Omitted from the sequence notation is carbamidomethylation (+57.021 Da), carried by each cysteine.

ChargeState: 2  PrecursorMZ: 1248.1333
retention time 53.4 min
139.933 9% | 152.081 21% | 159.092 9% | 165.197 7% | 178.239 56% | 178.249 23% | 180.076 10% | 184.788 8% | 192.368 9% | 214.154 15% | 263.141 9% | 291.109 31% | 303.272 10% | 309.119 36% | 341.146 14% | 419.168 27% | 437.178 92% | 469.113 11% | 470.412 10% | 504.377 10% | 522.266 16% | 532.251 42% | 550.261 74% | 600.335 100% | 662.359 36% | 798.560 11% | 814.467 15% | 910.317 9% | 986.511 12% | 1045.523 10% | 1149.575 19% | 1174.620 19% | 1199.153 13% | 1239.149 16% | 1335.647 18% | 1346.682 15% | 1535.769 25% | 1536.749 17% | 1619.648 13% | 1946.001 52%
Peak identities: y6 600.335; y8 814.467; y10 986.511; y11 1149.575; y13 1335.647; y15 1535.769; y19 1946.001; b1 180.076; b2 309.119; b3 437.178; b4 550.261; b12 1346.682; b2-H2O 291.109; b3-H2O 419.168; b4-H2O 532.251; a1 152.081; a4 522.266; int. PGGE 341.146
Match: (ac)-HEQIPLSLTVADYGDLTPGGELK
Posterior probability: 40%
Other candidates: none of these, 60%
Precursor neutral mass: 2494.252 Da

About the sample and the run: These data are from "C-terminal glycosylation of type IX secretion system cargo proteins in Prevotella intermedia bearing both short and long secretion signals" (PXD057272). Taxon: Prevotella intermedia ATCC 25611 = DSM 20706. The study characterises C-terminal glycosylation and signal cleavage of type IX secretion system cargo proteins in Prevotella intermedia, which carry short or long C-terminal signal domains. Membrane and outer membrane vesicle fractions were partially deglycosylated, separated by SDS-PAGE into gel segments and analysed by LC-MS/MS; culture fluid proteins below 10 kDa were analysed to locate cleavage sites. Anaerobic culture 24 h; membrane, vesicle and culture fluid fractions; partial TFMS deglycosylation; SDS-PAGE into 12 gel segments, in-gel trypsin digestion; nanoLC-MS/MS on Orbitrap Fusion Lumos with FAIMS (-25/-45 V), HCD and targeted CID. Recorded for this sample: strain: ATCC 25611; medium: brain-heart infusion and tryptic soy broth with hemin, vitamin K and cysteine; time: 24 h growth. The digesting enzyme was trypsin. Instrument: Orbitrap Fusion Lumos; fragmentation: HCD.